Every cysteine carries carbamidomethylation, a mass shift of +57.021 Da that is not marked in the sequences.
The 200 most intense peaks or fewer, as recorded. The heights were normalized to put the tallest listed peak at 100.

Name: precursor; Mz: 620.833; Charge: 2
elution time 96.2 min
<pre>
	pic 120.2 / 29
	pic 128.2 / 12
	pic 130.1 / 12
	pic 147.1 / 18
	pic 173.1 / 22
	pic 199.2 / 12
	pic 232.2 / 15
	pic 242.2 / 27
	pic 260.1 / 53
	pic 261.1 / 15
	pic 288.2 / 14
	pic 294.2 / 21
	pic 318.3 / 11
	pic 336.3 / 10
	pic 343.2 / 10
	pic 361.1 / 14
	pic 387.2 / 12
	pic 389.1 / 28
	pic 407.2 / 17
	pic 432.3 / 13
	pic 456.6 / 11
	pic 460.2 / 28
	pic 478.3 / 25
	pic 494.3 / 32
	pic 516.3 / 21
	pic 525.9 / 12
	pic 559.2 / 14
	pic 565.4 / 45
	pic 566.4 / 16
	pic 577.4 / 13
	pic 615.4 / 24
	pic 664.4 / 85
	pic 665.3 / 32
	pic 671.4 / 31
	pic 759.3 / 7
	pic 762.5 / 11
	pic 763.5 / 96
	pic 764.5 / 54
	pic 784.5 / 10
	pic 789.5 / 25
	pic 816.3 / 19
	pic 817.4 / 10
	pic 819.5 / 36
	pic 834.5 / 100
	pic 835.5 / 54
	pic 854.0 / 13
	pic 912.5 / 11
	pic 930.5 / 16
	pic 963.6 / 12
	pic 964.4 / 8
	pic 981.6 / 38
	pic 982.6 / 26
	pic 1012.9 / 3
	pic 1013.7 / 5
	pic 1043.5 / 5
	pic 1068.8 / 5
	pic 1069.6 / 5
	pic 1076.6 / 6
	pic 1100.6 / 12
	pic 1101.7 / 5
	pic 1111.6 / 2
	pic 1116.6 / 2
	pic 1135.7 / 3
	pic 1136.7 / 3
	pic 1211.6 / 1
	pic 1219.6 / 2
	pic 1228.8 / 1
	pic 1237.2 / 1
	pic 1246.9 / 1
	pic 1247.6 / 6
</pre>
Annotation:
- 147.1: y1 +K
- 294.2: y2 +F
- 494.3: y4 +SL
- 565.4: y5 +A
- 664.4: y6 +V
- 763.5: y7 +V
- 834.5: y8 +A
- 981.6: y9 +F
- 1068.8: y10 +S
- 173.1: b2 +DG
- 260.1: b3 +S
- 478.3: b5 +FA
- 577.4: b6 +V
- 130.1: y1-NH3
- 963.6: y9-H2O
- 525.9: y10-H2O++
- 242.2: b3-H2O
- 389.1: b4-H2O
- 460.2: b5-H2O
- 559.2: b6-H2O
- 816.3: b9-H2O
- 1076.6: b11-H2O
- 232.2: a3
- 407.2: b4 or y3
- 120.2: imm. F
- 566.4: y5 M+1
- 665.3: y6 M+1
- 764.5: y7 M+1
- 817.4: b9-H2O M+1
- 835.5: y8 M+1
- 964.4: y9-H2O M+1
- 982.6: y9 M+1
Putative peptide: DGSFAVVASLFK (confidence 99%)
Mods: none
Formula: C58H89N13O17
Calculated mass: 1239.6499 Da
Explained intensity: 71%
Cleavages seen: 9 of 11
Precursor neutral mass: 1239.651 Da

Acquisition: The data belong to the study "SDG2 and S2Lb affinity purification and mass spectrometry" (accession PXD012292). Sample from Arabidopsis thaliana. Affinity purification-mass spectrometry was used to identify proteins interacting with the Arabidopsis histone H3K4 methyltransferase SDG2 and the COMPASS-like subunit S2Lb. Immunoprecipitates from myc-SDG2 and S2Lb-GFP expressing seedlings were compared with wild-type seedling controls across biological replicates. The sample: material: seedlings; time: 10 days old. The digestion used trypsin. The data come from Orbitrap Fusion. The fragment scans are low resolution (about ±0.5 m/z).